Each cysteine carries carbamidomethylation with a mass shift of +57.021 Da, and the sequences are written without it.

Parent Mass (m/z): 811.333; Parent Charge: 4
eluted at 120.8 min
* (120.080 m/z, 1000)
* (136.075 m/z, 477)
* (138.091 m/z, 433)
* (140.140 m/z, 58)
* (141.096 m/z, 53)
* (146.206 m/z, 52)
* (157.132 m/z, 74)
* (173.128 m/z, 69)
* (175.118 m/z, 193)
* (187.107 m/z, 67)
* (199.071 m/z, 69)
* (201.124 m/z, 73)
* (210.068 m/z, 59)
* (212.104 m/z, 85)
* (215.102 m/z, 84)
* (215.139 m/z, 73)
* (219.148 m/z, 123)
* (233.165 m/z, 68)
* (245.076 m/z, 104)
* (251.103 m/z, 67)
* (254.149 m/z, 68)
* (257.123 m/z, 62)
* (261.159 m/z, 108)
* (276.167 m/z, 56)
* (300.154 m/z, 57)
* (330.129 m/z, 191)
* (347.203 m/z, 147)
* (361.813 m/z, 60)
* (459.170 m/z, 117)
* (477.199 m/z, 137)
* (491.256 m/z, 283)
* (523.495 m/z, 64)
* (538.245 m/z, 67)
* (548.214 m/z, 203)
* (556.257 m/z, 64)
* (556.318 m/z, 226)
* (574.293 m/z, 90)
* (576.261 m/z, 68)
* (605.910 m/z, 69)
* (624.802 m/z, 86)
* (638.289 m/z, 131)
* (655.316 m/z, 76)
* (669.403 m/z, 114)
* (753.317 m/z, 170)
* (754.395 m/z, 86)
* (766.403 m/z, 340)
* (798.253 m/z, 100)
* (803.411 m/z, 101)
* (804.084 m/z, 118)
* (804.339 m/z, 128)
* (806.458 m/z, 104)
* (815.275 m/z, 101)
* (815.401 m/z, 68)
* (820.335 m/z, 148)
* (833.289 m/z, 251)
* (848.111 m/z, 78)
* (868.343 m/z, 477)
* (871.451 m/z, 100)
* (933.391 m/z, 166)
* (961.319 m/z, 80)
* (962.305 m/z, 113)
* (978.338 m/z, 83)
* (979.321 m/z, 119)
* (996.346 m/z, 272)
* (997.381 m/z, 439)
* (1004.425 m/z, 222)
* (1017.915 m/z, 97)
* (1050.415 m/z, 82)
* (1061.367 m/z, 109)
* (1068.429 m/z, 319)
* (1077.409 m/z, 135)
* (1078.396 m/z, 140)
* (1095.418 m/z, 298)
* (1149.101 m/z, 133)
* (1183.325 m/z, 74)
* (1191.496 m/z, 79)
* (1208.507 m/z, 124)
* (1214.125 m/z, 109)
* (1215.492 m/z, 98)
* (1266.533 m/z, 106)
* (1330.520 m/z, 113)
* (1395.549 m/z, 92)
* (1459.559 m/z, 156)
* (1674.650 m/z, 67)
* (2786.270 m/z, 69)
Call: NDNGTDSEYVIFVDDVEDFAEDDM(ox)GSATR
ID confidence: secure
Share of listed intensity explained: 59%
Bond coverage: 16 of 28
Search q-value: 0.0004
Taxon: Nitrososphaera viennensis
Fragment assignments:
m/z 175.118: y1
m/z 276.167: y2
m/z 347.203: y3
m/z 491.256: y5
m/z 638.289: y6
m/z 753.317: y7
m/z 868.343: y8
m/z 997.381: y9
m/z 1068.429: y10
m/z 1215.492: y11
m/z 1330.520: y12
m/z 1459.559: y13
m/z 1017.915: y18++
m/z 833.289: b8
m/z 996.346: b9
m/z 1095.418: b10
m/z 1208.507: b11
m/z 574.293: y6-CH4SO
m/z 933.391: y9-CH4SO
m/z 1004.425: y10-CH4SO
m/z 1050.415: y10-H2O
m/z 815.275: b8-H2O
m/z 978.338: b9-H2O
m/z 979.321: b9-NH3
m/z 1077.409: b10-H2O
m/z 1078.396: b10-NH3
m/z 187.107: internal VD-CO
m/z 215.102: internal VD
m/z 233.165: internal IF-CO
m/z 245.076: internal ED
m/z 261.159: internal IF
m/z 330.129: internal VDD
m/z 459.170: internal DDVE
m/z 477.199: internal FVDD
m/z 120.080: imm. F
m/z 136.075: imm. Y

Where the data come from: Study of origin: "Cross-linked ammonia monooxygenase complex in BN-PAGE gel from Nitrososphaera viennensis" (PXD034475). Taxonomy: Nitrososphaera viennensis EN76. The protease here was trypsin. Peptides were fragmented with HCD and the spectra were recorded on Q Exactive HF.